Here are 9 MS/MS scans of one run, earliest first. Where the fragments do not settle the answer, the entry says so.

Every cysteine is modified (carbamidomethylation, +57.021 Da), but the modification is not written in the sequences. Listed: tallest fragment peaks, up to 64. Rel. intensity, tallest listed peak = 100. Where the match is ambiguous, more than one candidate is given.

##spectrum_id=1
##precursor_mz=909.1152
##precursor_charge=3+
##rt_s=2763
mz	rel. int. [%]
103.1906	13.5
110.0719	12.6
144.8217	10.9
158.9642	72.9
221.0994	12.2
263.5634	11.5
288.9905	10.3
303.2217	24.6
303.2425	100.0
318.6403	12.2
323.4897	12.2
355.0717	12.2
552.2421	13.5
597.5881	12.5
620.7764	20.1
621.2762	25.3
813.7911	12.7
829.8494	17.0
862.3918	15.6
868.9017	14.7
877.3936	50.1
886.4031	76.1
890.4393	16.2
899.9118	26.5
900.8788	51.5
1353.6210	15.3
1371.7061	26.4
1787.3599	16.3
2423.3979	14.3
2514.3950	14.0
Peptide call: SYENRPNNQHLPLIWSDQPPYR selected as M+1, about even, 60%
Peak labels:
imm H 110.07
b(9)^2+ 552.24
b(10)^2+ 620.78
b(10)^2+ isotope 621.28
y(7) 862.39
b(11) 1353.62
y(11) 1371.71

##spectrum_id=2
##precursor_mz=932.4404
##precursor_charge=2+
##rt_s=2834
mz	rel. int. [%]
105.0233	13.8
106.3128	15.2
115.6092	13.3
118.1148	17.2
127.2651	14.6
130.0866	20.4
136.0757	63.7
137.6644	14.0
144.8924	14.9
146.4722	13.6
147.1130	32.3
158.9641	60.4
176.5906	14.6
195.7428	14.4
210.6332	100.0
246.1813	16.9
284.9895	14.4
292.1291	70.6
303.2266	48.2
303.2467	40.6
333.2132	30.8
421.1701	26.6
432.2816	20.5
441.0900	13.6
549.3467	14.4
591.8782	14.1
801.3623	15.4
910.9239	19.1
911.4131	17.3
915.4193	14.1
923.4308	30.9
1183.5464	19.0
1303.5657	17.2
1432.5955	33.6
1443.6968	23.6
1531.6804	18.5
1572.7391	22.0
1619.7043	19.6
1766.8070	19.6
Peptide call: YQEFLTNNAAEEVSVK with a sodium ion in place of a proton (+21.982 Da) (unlocalised), highly likely, 90%
Source protein: Small ribosomal subunit protein bS6 (rpsF, P73636)
Peak labels:
y(1)-17 130.09
imm Y 136.08
y(1) 147.11
y(2) 246.18
b(2) 292.13
y(3) 333.21
b(3) 421.17
y(4) 432.28
parent-18^2+ 923.43
y(11) 1183.55
b(11) 1303.57
b(12) 1432.60
y(13) 1443.70
b(13) 1531.68
y(14) 1572.74

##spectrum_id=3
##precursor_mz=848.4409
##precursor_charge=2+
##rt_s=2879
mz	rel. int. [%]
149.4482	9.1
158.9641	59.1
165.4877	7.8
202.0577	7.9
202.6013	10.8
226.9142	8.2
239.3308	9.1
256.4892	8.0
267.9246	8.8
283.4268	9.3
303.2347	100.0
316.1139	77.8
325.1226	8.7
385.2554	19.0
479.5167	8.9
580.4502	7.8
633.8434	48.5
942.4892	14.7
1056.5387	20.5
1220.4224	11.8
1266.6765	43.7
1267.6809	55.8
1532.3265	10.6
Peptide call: AEDLPLNQNDTVPLR selected as M+1, highly likely, 90%
Monoisotopic mass: 1693.8635 Da; Matched intensity: 49%; Bonds covered: 5 of 14; Source protein: Slr1624 protein (slr1624, P74339); Stretches of unproven order: A1-D3, P5-L6, Q8-V12, P13-R15
Peak labels:
b(3) 316.11
y(3) 385.26
y(11)^2+ 633.84
y(8) 942.49
y(9) 1056.54
y(11) 1266.68
y(11) isotope 1267.68

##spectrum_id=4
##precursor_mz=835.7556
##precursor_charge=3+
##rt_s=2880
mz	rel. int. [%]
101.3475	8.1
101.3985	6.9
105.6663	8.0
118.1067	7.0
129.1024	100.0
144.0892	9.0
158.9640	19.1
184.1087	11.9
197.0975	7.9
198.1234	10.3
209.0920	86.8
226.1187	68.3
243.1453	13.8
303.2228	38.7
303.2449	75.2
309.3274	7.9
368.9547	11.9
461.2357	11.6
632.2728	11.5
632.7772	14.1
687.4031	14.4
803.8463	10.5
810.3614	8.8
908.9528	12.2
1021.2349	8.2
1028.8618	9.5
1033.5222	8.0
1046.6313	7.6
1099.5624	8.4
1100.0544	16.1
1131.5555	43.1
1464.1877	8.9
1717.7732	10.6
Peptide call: NKPTFTPHM(ox)DTGDFVIIINAEK selected as M+1, about even, 60%
Peak labels:
y(1)-18 129.10
b(2)-17 226.12
b(2) 243.15
y(4) 461.24
y(6) 687.40
y(9) 1046.63
y(20)-64^2+ 1099.56
y(20)-64^2+ isotope 1100.05
y(20)^2+ 1131.56

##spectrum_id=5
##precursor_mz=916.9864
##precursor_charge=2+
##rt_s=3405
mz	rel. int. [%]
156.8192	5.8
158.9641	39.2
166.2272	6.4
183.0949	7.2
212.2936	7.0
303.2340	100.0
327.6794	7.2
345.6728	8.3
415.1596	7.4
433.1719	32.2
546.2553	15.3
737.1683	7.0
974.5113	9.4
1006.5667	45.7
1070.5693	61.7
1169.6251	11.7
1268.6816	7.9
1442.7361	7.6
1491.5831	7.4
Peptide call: DFSTIVVPPAQM(ox)VANVK selected as M+1, about even, 60%
Peak labels:
b(4)-18 433.17
b(5)-18 546.26
y(10)-64 1006.57
y(10) 1070.57
y(11) 1169.63
y(12) 1268.68

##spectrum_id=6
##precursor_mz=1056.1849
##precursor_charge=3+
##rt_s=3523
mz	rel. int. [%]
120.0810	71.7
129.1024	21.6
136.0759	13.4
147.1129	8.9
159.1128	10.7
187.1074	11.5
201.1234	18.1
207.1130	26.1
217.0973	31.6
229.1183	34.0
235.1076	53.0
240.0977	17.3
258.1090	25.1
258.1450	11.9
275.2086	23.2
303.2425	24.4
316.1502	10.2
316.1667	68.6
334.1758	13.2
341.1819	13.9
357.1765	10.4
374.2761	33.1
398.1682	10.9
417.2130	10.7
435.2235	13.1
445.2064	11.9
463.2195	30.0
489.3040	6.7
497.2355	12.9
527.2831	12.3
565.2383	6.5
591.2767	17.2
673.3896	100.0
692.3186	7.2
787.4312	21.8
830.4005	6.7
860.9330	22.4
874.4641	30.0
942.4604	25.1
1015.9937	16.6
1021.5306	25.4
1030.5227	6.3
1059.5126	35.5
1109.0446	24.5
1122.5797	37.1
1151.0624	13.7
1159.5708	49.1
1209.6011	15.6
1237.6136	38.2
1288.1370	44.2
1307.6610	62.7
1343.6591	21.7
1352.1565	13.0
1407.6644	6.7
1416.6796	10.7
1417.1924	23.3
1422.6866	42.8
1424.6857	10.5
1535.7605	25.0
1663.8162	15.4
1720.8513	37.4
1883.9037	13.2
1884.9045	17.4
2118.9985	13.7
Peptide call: FSVEQTGVTVSFYGGALDGQTFSNPSDVKK selected as M+1, almost certain, 99%
Monoisotopic mass: 3164.5302 Da; Matched intensity: 93%; Bonds covered: 24 of 29; Source protein: Photosystem II CP47 reaction center protein (psbB, P05429); Stretches of unproven order: F1-S2, G7-V8, G15-A16, G19-Q20, P25-S26
Peak labels:
imm F 120.08
y(1)-18 129.10
imm Y 136.08
y(1) 147.11
internal SV-28 159.11
internal SV 187.11
internal VT 201.12
a(2) 207.11
b(2)-18 217.10
internal VE 229.12
b(2) 235.11
internal EQ-18 240.10
internal EQ 258.11
internal TGV 258.15
y(2) 275.21
internal SVE 316.15
b(3)-18 316.17
b(3) 334.18
internal VEQ 357.18
y(3) 374.28
internal SFY 398.17
a(4) 435.22
b(4)-18 445.21
b(4) 463.22
y(4) 489.30
internal VSFY 497.24
internal PSDVK 527.28
b(5) 591.28
y(6) 673.39
b(6) 692.32
y(7) 787.43
b(8)-18 830.40
y(17)^2+ 860.93
y(8) 874.46
y(18)^2+ 942.46
y(19)^2+ 1015.99
y(9) 1021.53
b(10)-18 1030.52
y(20)^2+ 1059.51
y(21)^2+ 1109.04
y(10) 1122.58
y(22)-17^2+ 1151.06
y(22)^2+ 1159.57
y(24)^2+ 1237.61
y(25)^2+ 1288.14
y(12) 1307.66
y(26)-17^2+ 1343.66
y(26)^2+ 1352.16
y(27)^2+ 1416.68
y(27)^2+ isotope 1417.19
y(13) 1422.69
y(14) 1535.76
y(16) 1663.82
y(17) 1720.85
y(18) 1883.90
y(18) isotope 1884.90

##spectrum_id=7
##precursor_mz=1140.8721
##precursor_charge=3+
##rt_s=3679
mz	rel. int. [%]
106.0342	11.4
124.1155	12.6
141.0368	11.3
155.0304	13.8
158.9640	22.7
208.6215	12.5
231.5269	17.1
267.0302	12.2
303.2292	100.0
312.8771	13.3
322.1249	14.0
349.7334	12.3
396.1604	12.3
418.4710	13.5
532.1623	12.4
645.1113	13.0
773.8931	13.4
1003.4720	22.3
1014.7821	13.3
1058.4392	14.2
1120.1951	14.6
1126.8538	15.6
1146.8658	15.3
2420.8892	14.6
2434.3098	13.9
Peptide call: QVVDTATEVSGQAQEDSQEITSLSDNALEQAR selected as M+1, about even, 60%
Peak labels:
y(14)^2+ 773.89
y(9) 1003.47

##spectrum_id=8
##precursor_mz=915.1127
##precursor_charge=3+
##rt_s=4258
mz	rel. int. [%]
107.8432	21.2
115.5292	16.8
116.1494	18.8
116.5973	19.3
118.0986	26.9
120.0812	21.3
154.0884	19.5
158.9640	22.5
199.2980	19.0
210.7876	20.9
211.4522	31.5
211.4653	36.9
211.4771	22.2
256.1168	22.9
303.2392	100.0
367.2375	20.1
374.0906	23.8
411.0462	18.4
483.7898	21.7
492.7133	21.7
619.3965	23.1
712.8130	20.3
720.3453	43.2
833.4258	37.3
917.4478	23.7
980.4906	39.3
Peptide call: FGMSNLGPISLESSGGEVFLGGGLM(ox)NR selected as M+1, about even, 60%
Peak labels:
imm F 120.08
y(7) 720.35
y(8) 833.43
b(9) 917.45
y(9) 980.49

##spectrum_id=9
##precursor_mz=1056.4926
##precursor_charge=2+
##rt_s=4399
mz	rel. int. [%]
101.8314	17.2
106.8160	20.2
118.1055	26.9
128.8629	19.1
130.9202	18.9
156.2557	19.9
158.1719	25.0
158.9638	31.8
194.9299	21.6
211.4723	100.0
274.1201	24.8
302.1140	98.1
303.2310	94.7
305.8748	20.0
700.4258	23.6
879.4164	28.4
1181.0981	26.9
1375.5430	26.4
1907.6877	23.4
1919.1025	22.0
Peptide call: DWLNFNEAELGEDGINFK selected as M+1, about even, 60%
Peak labels:
a(2) 274.12
b(2) 302.11
y(8) 879.42

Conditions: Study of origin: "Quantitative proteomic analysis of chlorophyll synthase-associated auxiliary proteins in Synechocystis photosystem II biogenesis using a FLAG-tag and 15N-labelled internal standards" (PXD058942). Sample organism: Synechocystis sp. PCC 6803. Experimental condition: strain: FLAG-ChlG/ΔchlG/ΔhliC; genotype: FLAG-tagged ChlG, chlG deletion, hliC knockout; material: thylakoid membranes; treatment: high light (300 µmol photons m-2 s-1); time: 2 h high light; medium: BG11; extract: anti-FLAG pulldown of FLAG-ChlG complexes. Proteins were subjected to digestion with trypsin. The mass spectrometer used for acquisition was Q Exactive HF.